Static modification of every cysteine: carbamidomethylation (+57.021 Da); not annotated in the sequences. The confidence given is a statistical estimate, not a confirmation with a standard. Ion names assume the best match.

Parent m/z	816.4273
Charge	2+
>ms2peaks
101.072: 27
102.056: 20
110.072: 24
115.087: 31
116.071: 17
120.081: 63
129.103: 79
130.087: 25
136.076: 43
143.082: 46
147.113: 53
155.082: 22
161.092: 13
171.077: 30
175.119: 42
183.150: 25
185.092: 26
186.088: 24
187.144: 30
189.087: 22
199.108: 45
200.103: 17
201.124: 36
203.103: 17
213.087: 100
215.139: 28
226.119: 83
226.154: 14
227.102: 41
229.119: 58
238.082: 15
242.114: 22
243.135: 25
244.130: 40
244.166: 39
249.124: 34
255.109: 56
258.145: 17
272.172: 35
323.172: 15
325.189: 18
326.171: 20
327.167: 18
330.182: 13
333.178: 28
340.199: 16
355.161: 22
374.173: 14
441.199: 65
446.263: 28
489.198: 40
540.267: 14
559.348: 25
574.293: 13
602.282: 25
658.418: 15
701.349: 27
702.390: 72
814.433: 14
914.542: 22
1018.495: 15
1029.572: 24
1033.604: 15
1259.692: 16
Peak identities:
mz,ion
147.113,y1
333.178,y3
446.263,y4
559.348,y5
658.418,y6
1033.604,y9
1259.692,y11
143.082,b2
244.130,b3
129.103,y1-H2O
130.087,y1-NH3
258.145,y2-H2O
226.119,b3-H2O
355.161,b4-H2O
115.087,a2
374.173,internal PEF
489.198,internal PEFD
602.282,internal PEFDI
701.349,internal PEFDIV
102.056,E immonium
120.081,F immonium
Top hit: AATEPEFDIVIIGEK
Posterior probability: 99%
Mods: none; Elemental formula: C74H118N16O25; Calculated mass: 1630.8454 Da; Share of listed intensity explained: 36%; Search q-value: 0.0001; Protein: ATP synthase subunit gamma (NCU09119, Q7S2M9); Protein positions: 122-136

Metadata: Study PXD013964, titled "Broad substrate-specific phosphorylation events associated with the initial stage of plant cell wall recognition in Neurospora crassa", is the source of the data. The sample was obtained from Neurospora crassa. Protein cleavage by trypsin. The experiment used Q Exactive as its mass spectrometer.